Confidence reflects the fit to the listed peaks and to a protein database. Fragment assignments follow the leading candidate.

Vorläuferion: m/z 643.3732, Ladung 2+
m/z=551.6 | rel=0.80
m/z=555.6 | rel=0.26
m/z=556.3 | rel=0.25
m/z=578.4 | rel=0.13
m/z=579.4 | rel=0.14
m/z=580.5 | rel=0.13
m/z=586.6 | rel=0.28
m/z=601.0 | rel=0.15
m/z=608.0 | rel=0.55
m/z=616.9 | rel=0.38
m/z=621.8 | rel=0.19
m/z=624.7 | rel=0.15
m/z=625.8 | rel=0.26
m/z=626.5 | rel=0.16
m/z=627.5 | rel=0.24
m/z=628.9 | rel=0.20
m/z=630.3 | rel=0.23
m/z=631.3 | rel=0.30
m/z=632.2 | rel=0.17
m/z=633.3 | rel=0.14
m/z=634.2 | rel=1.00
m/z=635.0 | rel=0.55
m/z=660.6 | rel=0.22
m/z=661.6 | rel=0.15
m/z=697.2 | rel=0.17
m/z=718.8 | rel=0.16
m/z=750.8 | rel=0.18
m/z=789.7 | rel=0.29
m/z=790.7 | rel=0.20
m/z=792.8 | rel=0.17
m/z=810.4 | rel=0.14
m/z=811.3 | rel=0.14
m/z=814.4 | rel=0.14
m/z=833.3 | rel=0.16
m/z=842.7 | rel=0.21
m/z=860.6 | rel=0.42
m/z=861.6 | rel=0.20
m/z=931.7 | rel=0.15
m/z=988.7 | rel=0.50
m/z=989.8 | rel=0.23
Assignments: 660.6 -> y6; 789.7 -> y7 +E; 860.6 -> y8 +A; 931.7 -> y9 +A; 988.7 -> y10 +G; 551.6 -> y11²⁺ +I; 626.5 -> b7; 634.2 -> parent-H2O²⁺; 861.6 -> y8 M+1; 989.8 -> y10 M+1
Interpretation: LAIGAAESDLVVK (99%)
Mods: none
Chemical formula: C57H100N14O19
Matched intensity: 38%
Bond coverage: 6 of 12
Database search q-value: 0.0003
Order not fixed by the main ion series: L1-A2, S8-K13

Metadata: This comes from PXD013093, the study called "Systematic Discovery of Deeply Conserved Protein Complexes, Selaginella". The sample material stems from Selaginella moellendorffii. Sample details: run type: fraction series; material: green tissue; extract: native protein extract, size exclusion chromatography; fraction: SEC fraction 26. Digestion protease: trypsin. The spectra were recorded on Orbitrap Fusion Lumos. The fragment scans are low resolution (about ±0.5 m/z).